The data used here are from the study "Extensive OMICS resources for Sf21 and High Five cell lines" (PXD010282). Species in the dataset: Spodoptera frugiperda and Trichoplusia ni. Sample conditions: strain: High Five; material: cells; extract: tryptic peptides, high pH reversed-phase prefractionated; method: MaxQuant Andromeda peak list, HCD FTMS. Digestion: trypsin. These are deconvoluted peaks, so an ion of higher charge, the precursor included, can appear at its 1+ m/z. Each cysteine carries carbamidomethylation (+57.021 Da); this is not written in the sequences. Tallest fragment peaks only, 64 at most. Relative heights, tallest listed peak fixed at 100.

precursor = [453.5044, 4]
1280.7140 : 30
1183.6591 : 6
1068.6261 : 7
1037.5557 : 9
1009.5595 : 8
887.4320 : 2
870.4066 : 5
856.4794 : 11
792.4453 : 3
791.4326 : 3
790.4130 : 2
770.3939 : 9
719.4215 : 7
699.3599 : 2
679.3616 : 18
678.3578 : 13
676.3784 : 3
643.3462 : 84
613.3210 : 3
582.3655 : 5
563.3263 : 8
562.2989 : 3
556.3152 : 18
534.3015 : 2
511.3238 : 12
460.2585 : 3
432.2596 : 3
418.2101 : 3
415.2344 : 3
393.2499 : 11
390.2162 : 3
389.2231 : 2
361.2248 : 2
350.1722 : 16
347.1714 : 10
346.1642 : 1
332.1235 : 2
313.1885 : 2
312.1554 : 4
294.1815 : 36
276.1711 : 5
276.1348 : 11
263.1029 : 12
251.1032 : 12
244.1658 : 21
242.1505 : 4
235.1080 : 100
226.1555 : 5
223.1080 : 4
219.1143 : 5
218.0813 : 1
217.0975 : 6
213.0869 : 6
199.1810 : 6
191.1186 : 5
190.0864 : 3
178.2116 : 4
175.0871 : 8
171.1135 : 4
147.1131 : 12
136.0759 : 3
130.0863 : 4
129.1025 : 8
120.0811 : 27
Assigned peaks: y12 1280.7140, immonium F 120.0811, y2 244.1658, y1 147.1131, y5 511.3238, internal-GAF 276.1348, y8 856.4794, internal-GAFA 347.1714, y1-H2O 129.1025, y10 1068.6261, y7 719.4215, y11 1183.6591, y6 582.3655, y2-H2O 226.1555, internal-PDV 312.1554, y1-NH3 130.0863, b3 242.1505, b2 171.1135, b5 460.2585, internal-PDVIH 562.2989, y13 2+ 676.3784, a5 432.2596, internal-PDVIHH 699.3599, a4 361.2248, b4 389.2231, internal-HHA 346.1642
ID: IGAFAAPDVIHHAPGLPK
Confidence: 0.99
Modified residues: none; Molecular formula: C85H131N23O21; Observed mass: 1809.988 Da; Order not fixed by the main ion series: I1-G2, V9-I10, P14-L16